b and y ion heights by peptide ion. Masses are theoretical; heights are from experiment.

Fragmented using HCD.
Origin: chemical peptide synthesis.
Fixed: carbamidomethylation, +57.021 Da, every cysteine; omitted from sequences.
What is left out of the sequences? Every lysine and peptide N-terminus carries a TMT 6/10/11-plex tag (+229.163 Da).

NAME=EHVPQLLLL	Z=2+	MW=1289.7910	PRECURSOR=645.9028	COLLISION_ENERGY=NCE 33
245.186 6 = y2
346.700 3 = b4²⁺
410.729 77 = b5²⁺
467.271 100 = b6²⁺
496.272 7 = b2
523.813 26 = b7²⁺
580.355 2 = b8²⁺
595.340 29 = b3
696.465 1 = y6
820.451 3 = b5
933.536 3 = b6
1046.620 2 = b7

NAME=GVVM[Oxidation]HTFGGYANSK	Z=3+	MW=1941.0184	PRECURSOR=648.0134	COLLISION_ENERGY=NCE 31
376.276 25 = y1
385.215 49 = b5²⁺
435.739 100 = b6²⁺
463.308 31 = y2
485.328 23 = b3
509.273 14 = b7²⁺
537.784 18 = b8²⁺
566.295 42 = b9²⁺
577.351 58 = y3
632.364 43 = b4
655.838 5 = y10²⁺
683.345 26 = b11²⁺
740.366 10 = b12²⁺
769.423 11 = b5
811.451 30 = y5
868.473 37 = y6
925.494 90 = y7
1072.562 73 = y8
1173.610 25 = y9

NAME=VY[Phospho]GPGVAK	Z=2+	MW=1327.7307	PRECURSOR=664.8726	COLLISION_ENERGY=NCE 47
329.239 100 = b1
376.276 100 = y1
447.313 67 = y2
546.381 11 = y3
572.268 41 = b2
603.403 8 = y4
629.290 25 = b3
700.456 26 = y5
757.477 22 = y6
783.364 21 = b5
882.432 11 = b6
953.469 6 = b7
1000.507 5 = y7

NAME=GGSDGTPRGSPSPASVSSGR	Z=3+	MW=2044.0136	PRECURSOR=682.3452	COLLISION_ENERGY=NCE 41
175.119 36 = y1
232.140 9 = y2
287.192 9 = b1
319.172 9 = y3
344.213 6 = b2
380.701 14 = y8²⁺
406.204 15 = y4
424.217 4 = y9²⁺
431.245 9 = b3
472.743 4 = y10²⁺
479.251 13 = b8²⁺
505.273 8 = y5
507.762 4 = b9²⁺
546.272 99 = b4
551.278 9 = b10²⁺
592.305 20 = y6
603.294 29 = b5
643.320 48 = b12²⁺
663.342 20 = y7
671.347 17 = y14²⁺
704.341 59 = b6
727.365 26 = b14²⁺
750.382 100 = y16²⁺
760.395 44 = y8
770.881 34 = b15²⁺
820.416 9 = b16²⁺
847.427 14 = y9
863.932 6 = b17²⁺
879.922 5 = y19²⁺
935.958 19 = b19²⁺
944.480 84 = y10
1031.512 9 = y11
1088.533 28 = y12